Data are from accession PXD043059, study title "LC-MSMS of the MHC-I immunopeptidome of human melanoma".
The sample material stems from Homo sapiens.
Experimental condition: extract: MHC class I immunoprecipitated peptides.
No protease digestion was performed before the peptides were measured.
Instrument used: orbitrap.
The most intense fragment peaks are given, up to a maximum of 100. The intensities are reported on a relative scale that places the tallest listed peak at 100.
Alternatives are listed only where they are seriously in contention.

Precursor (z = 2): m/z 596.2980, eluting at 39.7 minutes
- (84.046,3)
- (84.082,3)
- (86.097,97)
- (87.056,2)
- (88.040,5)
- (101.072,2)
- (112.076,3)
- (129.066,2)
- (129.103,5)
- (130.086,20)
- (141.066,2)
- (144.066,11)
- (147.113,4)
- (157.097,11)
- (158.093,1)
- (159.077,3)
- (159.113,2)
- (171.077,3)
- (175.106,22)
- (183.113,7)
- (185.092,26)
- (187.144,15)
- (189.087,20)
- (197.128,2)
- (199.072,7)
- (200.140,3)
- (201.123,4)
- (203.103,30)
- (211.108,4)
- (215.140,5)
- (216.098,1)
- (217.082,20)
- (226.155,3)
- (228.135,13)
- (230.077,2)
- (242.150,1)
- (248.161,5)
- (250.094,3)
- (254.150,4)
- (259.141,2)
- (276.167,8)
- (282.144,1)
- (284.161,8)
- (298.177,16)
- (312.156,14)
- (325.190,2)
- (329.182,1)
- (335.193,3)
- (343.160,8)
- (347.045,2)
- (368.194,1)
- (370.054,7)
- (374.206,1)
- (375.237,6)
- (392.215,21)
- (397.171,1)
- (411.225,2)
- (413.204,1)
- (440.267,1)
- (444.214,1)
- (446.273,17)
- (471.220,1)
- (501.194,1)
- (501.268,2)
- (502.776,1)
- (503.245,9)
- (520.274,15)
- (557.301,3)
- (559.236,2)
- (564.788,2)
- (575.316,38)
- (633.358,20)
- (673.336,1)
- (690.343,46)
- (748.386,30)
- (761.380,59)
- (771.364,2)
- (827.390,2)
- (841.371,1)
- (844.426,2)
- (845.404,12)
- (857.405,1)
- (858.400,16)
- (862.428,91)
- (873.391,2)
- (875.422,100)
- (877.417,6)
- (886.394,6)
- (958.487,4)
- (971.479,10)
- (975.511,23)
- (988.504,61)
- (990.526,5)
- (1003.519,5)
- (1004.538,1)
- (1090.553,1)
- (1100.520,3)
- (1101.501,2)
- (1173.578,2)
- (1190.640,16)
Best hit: DTINDLQGSTK (confidence 99%)
PTMs: none; Mass error: +3.0 ppm; Bonds covered: 9 of 10; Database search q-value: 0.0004; Protein match: Germinal-center associated nuclear protein (MCM3AP, O60318); Position in protein: 1539-1549; Neutral mass: 1190.581 Da
Marked peaks:
84.05	imm Q-NH3
84.08	imm K-NH3
86.10	imm L/I
87.06	imm N
88.04	a(1)
101.07	imm Q
129.10	y(1)-H2O
130.09	y(1)-NH3
147.11	y(1)
189.09	a(2)
199.07	b(2)-H2O
217.08	b(2)
248.16	y(2)
312.16	b(3)-H2O
329.18	int. TIN
335.19	y(3)
343.16	int. IND
374.21	y(4)-H2O
392.22	y(4)
444.21	b(4)
471.22	int. NDLQ
503.25	y(5)-NH3
520.27	y(5)
559.24	b(5)
633.36	y(6)
748.39	y(7)
845.40	y(8)-NH3
857.41	b(8)
862.43	y(8)
958.49	y(9)-NH3
975.51	y(9)